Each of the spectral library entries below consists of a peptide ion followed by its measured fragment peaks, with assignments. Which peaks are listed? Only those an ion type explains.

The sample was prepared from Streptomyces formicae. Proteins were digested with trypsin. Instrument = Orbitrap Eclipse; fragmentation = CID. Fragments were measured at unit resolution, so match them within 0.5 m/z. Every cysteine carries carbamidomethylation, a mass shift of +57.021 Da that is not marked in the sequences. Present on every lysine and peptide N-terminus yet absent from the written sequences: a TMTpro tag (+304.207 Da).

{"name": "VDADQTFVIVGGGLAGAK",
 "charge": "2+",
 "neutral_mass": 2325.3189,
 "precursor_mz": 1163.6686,
 "ions": {"451.34": [161, "y1"],"519.29": [153, "b2"],"579.41": [198, "y3"],"650.47": [161, "y4"],"705.39": [301, "b4"],"820.56": [68, "y6"],"833.45": [105, "b5"],"877.47": [124, "y7"],"916.50": [79, "b6-18"],"934.57": [1000, "y8"],"935.53": [130, "y8 isotope"],"1033.64": [541, "y9"],"1034.59": [87, "y9 isotope"],"1063.48": [112, "b7-18"],"1081.51": [315, "b7"],"1146.72": [455, "y10"],"1147.73": [84, "y10 isotope"],"1180.62": [456, "b8"],"1181.78": [83, "b8 isotope"],"1245.75": [198, "y11"],"1293.67": [665, "b9"],"1294.72": [164, "b9 isotope"],"1392.78": [993, "y12 or b10"],"1449.81": [134, "b11"],"1493.89": [97, "y13"],"1506.75": [88, "b12"],"1563.78": [71, "b13"],"1604.92": [62, "y14-17"],"1621.95": [268, "y14"],"1622.85": [65, "y14 isotope"],"1676.84": [197, "b14"],"1736.95": [79, "y15"],"1747.90": [221, "b15"],"1807.98": [151, "y16"],"1809.03": [65, "y16 isotope"],"1875.98": [121, "b17"],"1922.99": [103, "y17"]}}
Confidence: 99%

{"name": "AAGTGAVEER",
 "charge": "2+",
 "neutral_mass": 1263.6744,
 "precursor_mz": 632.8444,
 "ions": {"304.22": [634, "y2"],"376.20": [240, "b1"],"447.24": [123, "b2"],"605.29": [116, "b4"],"623.85": [838, "precursor-18^2"],"733.42": [238, "b6"],"818.40": [253, "y8"],"832.44": [264, "b7"],"889.46": [315, "y9"],"961.54": [1000, "b8"],"1090.58": [442, "b9"]}}
Confidence: 99%